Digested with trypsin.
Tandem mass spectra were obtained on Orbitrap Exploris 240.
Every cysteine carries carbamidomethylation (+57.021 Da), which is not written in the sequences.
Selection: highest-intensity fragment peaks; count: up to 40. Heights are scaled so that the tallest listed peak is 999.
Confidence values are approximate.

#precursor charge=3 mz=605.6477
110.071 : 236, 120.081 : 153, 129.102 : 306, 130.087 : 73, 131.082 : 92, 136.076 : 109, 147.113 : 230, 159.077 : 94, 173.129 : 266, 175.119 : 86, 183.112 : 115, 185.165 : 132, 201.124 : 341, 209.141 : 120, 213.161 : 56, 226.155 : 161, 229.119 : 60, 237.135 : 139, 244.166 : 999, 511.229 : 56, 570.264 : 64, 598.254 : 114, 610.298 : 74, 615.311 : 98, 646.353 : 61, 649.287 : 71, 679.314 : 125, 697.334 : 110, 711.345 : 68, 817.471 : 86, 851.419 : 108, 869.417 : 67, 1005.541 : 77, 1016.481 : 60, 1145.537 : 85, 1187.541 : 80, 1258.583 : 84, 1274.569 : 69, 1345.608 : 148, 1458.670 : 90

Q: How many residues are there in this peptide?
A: 17 residues in total.

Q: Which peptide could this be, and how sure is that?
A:
1. ISASSQHVTAFEEAIPK (99%)

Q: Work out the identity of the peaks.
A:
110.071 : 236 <H immonium>, 120.081 : 153 <F immonium>, 129.102 : 306 <y_1-H2O>, 130.087 : 73 <y_1-NH3>, 131.082 : 92 <int(SA-CO)>, 136.076 : 109 <unassigned>, 147.113 : 230 <y_1>, 159.077 : 94 <int(SA)>, 173.129 : 266 <a_2>, 175.119 : 86 <unassigned>, 183.112 : 115 <b_2-H2O>, 185.165 : 132 <unassigned>, 201.124 : 341 <b_2>, 209.141 : 120 <int(HV-CO)>, 213.161 : 56 <unassigned>, 226.155 : 161 <y_2-H2O>, 229.119 : 60 <unassigned>, 237.135 : 139 <int(HV)>, 244.166 : 999 <y_2>, 511.229 : 56 <unassigned>, 570.264 : 64 <unassigned>, 598.254 : 114 <unassigned>, 610.298 : 74 <unassigned>, 615.311 : 98 <unassigned>, 646.353 : 61 <unassigned>, 649.287 : 71 <unassigned>, 679.314 : 125 <unassigned>, 697.334 : 110 <unassigned>, 711.345 : 68 <b_7>, 817.471 : 86 <unassigned>, 851.419 : 108 <y_16++>, 869.417 : 67 <unassigned>, 1005.541 : 77 <y_9>, 1016.481 : 60 <unassigned>, 1145.537 : 85 <unassigned>, 1187.541 : 80 <unassigned>, 1258.583 : 84 <b_12>, 1274.569 : 69 <unassigned>, 1345.608 : 148 <unassigned>, 1458.670 : 90 <b_14>